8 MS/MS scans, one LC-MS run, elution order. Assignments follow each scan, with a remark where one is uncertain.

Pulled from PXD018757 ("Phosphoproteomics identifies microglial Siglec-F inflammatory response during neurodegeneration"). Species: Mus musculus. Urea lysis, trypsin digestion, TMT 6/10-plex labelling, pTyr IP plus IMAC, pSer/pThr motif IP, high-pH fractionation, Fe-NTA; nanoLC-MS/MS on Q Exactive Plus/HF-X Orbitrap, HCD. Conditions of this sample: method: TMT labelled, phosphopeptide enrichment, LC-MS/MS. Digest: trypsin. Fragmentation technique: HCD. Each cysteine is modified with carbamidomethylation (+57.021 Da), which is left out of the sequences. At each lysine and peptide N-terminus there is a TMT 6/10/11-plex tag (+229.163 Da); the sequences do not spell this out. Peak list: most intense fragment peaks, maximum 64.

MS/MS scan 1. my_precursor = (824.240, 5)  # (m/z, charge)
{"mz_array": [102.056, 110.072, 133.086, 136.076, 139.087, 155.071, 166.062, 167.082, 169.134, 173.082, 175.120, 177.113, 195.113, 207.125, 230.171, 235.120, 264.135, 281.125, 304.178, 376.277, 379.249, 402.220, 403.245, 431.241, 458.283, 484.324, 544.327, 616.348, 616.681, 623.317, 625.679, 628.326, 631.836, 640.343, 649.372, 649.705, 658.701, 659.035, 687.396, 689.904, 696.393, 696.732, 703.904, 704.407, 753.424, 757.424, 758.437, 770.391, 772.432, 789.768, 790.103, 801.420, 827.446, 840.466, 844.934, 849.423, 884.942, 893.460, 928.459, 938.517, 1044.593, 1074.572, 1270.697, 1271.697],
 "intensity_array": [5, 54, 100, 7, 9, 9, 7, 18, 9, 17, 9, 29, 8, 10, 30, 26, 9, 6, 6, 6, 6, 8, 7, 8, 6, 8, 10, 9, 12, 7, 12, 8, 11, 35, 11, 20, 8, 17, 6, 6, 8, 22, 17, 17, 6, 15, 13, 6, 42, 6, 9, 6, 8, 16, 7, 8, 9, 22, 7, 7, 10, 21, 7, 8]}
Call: GDGLVAPRPGSVAHPPHVIPNS[Phospho]PPSTPVPHSLPPSPSR (low, 45%); or GDGLVAPRPGSVAHPPHVIPNSPPST[Phospho]PVPHSLPPSPSR (very low, 30%); or GDGLVAPRPGSVAHPPHVIPNSPPS[Phospho]TPVPHSLPPSPSR (very low, 10%)
Same sequence; the site is what is uncertain.
Peak assignments, taking the likeliest candidate:
* 110.07 = imm H
* 175.12 = y1
* 230.17 = intact tag
* 402.22 = b2
* 431.24 = internal-PPHV
* 544.33 = internal-PPHVI
* 623.32 = y6-17
* 625.68 = b17^3
* 640.34 = y6
* 658.70 = b18^3
* 659.04 = b18^3 isotope
* 696.39 = b19^3
* 703.90 = b13^2
* 704.41 = b13^2 isotope
* 753.42 = y7
* 772.43 = b14^2
* 840.47 = y8
* 1074.57 = y10
* 1270.70 = y12
* 1271.70 = y12 isotope

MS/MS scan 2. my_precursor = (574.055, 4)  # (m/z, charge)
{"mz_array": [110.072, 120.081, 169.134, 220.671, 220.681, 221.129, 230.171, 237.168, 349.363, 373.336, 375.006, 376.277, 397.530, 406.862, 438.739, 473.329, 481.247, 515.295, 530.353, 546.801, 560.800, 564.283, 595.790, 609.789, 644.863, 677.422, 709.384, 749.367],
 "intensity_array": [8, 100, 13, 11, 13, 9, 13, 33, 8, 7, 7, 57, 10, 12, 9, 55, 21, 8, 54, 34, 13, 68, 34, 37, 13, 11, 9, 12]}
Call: TRS[Phospho]LHGPCPVTTFGPK (low, 55%); or T[Phospho]RSLHGPCPVTTFGPK (very low, 30%)
Same sequence; the site is what is uncertain.
Peak assignments, taking the likeliest candidate:
* 110.07 = imm H
* 120.08 = imm F
* 230.17 = intact tag
* 237.17 = y2^2
* 376.28 = y1
* 406.86 = b8^3
* 473.33 = y2
* 481.25 = b6^2
* 530.35 = y3
* 560.80 = b8-98^2
* 609.79 = b8^2
* 677.42 = y4
* 709.38 = b11-98^2
* 749.37 = b11-18^2

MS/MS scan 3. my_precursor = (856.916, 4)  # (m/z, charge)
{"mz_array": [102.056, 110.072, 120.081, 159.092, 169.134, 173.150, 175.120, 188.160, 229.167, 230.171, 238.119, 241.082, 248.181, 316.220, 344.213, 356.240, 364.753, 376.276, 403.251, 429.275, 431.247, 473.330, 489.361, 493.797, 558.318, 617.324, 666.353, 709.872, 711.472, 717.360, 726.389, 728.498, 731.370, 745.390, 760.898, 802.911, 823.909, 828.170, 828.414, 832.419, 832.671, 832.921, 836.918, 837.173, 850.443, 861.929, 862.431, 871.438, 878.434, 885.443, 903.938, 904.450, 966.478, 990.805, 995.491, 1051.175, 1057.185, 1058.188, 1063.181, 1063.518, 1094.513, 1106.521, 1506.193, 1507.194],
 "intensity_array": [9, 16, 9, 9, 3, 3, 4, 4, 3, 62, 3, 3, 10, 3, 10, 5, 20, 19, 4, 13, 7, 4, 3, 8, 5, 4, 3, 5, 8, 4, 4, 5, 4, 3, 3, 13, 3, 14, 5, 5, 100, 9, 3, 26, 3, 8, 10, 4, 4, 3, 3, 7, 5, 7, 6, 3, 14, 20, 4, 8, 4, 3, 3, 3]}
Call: NSWGGFSEKS[Phospho]SDWSSEEEEPVRK (fairly high, 95%)
Mods: phosphorylation on S10; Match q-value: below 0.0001
Peak assignments:
* 102.06 = imm E
* 120.08 = imm F
* 159.09 = imm W
* 230.17 = intact tag
* 316.22 = a1
* 344.21 = b1
* 356.24 = y4-17^2
* 364.75 = y4^2
* 376.28 = y1
* 403.25 = a2
* 429.28 = y5^2
* 431.25 = b2
* 493.80 = y6^2
* 558.32 = y7^2
* 617.32 = b3
* 666.35 = y9^2
* 709.87 = y10^2
* 711.47 = y4-17
* 726.39 = b9^2
* 728.50 = y4
* 731.37 = b5
* 760.90 = b10-98^2
* 802.91 = y11^2
* 832.42 = precursor-98^4
* 850.44 = a6
* 861.93 = b12-98^2
* 862.43 = b12-98^2 isotope
* 878.43 = b6
* 903.94 = y13^2
* 1094.51 = b8
* 1106.52 = b16-98^2

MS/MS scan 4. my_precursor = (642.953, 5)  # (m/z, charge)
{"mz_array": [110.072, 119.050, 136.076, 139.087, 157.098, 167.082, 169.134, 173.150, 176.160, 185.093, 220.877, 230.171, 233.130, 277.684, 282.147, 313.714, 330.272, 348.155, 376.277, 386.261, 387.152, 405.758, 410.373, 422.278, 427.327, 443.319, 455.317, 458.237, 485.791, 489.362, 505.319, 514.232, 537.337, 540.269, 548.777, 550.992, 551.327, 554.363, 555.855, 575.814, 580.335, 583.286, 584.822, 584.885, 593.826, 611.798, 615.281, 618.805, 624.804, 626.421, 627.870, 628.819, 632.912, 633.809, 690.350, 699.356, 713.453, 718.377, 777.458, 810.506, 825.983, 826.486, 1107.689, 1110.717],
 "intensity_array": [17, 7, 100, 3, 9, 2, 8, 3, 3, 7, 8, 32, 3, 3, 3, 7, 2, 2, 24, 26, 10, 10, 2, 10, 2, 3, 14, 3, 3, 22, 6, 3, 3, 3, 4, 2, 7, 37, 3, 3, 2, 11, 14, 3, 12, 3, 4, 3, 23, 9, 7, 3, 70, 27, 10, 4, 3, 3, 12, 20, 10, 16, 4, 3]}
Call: VRS[Phospho]PPSYSTLYPSSDPKPSHLK (fairly high, 90%)
Mods: phosphorylation on S3; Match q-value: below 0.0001
Peak assignments:
* 110.07 = imm H
* 136.08 = imm Y
* 157.10 = internal-PS-28
* 167.08 = internal-PS-18
* 185.09 = internal-PS
* 230.17 = intact tag
* 277.68 = b3-98^2
* 282.15 = internal-PPS
* 313.71 = y3^2
* 348.16 = internal-PSY
* 376.28 = y1
* 387.15 = internal-PSSD
* 405.76 = y5^2
* 422.28 = y7^3
* 427.33 = internal-PK-28
* 455.32 = internal-PK
* 458.24 = b6-18^2
* 489.36 = y2
* 548.78 = b7^2
* 550.99 = y11^3
* 554.36 = b3-98
* 583.29 = b8-18^2
* 593.83 = b9-98^2
* 626.42 = y3
* 632.91 = y7^2
* 633.81 = b9-18^2
* 690.35 = b10-18^2
* 699.36 = b10^2
* 713.45 = y4
* 777.46 = y10^2
* 810.51 = y5
* 825.98 = y11^2
* 826.49 = y11^2 isotope

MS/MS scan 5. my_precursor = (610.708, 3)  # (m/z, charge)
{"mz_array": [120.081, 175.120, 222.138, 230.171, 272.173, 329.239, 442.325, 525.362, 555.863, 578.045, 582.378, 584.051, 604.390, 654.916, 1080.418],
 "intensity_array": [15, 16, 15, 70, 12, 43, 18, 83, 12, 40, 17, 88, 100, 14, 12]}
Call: VLT[Phospho]PPKLGLTPR (high, 99%)
Mods: phosphorylation on T3; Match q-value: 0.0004
Peak assignments:
* 175.12 = y1
* 230.17 = intact tag
* 272.17 = y2
* 329.24 = b1
* 442.33 = b2
* 525.36 = b3-98
* 555.86 = y8^2
* 578.05 = precursor-98^3
* 604.39 = y9^2

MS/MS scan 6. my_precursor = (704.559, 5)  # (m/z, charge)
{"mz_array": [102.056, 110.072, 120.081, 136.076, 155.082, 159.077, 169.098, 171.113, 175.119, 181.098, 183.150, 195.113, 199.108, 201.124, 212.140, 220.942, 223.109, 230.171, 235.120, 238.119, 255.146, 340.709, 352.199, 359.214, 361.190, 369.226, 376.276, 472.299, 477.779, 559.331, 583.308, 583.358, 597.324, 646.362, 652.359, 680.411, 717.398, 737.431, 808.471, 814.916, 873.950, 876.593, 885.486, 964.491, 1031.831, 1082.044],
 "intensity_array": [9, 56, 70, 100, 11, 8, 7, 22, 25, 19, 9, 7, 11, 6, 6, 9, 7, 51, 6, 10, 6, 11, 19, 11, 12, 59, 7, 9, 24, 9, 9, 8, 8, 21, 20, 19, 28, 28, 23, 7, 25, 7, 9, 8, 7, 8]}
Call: ELSSAVS[Phospho]PPNLHSDTPTFSYASLAGPTIPPR (fairly high, 85%)
Mods: phosphorylation on S7; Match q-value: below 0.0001
Peak assignments:
* 102.06 = imm E
* 110.07 = imm H
* 120.08 = imm F
* 136.08 = imm Y
* 155.08 = internal-GP
* 159.08 = internal-SA
* 171.11 = internal-AV
* 175.12 = y1
* 181.10 = internal-TP-18
* 195.11 = internal-PP
* 199.11 = internal-TP
* 201.12 = internal-LS
* 230.17 = intact tag
* 255.15 = y2-17
* 340.71 = y6^2
* 352.20 = y3-17
* 359.21 = b1
* 369.23 = y3
* 472.30 = b2
* 559.33 = b3
* 583.36 = y5
* 646.36 = b4
* 680.41 = y6
* 717.40 = b5
* 737.43 = y7
* 808.47 = y8
* 873.95 = b15-98^2
* 885.49 = b7-98

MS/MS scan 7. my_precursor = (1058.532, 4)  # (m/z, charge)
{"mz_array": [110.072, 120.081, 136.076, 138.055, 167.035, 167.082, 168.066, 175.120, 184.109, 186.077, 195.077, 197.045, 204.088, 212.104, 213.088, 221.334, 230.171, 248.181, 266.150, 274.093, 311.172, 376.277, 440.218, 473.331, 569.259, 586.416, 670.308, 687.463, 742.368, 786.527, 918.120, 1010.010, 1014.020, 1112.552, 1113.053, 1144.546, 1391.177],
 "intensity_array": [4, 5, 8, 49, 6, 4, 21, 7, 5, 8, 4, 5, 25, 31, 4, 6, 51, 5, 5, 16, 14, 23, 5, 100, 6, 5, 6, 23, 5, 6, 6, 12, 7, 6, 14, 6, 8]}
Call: GHREEEQEDLTKDM[Oxidation]DEPS[Phospho]PVPNVEEVTLPK (low, 55%)
Peak assignments:
* 110.07 = imm H
* 230.17 = intact tag
* 311.17 = internal-VPN
* 376.28 = y1
* 440.22 = internal-PNVE
* 473.33 = y2
* 569.26 = internal-PNVEE
* 586.42 = y3
* 670.31 = b9^2
* 687.46 = y4
* 786.53 = y5
* 1144.55 = b15^2

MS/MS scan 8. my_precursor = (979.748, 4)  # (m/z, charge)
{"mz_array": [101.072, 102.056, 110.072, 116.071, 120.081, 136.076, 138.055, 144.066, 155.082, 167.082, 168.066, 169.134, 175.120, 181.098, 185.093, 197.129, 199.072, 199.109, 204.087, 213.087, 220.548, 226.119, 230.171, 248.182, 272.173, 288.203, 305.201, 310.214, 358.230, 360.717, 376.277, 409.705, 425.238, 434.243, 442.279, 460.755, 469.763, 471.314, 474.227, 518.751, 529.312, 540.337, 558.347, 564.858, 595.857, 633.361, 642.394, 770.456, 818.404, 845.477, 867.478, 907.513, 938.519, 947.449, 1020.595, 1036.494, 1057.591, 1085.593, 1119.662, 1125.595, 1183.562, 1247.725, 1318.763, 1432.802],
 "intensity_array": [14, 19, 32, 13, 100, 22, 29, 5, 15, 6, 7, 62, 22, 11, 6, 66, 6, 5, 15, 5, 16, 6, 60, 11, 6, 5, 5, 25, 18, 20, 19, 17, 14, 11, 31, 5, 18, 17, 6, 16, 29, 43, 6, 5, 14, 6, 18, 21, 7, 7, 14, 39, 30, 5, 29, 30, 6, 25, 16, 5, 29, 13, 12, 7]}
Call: QLS[Phospho]PTEAFPVLVGDM[Oxidation]DNSGSLNAQVIHQLSPGLR (fairly high, 95%)
Mods: phosphorylation on S3 and oxidation on M15
Peak assignments:
* 101.07 = imm Q
* 102.06 = imm E
* 110.07 = imm H
* 120.08 = imm F
* 155.08 = internal-PG
* 167.08 = internal-SP-18
* 169.13 = internal-PV-28
* 175.12 = y1
* 181.10 = internal-PT-18
* 185.09 = internal-SP
* 197.13 = internal-PV
* 199.11 = internal-PT
* 230.17 = intact tag
* 288.20 = y2
* 310.21 = internal-PVL
* 358.23 = b1
* 442.28 = y4
* 471.31 = b2
* 529.31 = y5
* 540.34 = b3-98
* 642.39 = y6
* 770.46 = y7
* 818.40 = b5-18
* 845.48 = y16^2
* 867.48 = b6-98
* 907.51 = y8
* 938.52 = b7-98
* 947.45 = b6-18
* 1020.60 = y9
* 1036.49 = b7
* 1085.59 = b8-98
* 1119.66 = y10
* 1183.56 = b8
* 1247.73 = y11
* 1318.76 = y12
* 1432.80 = y13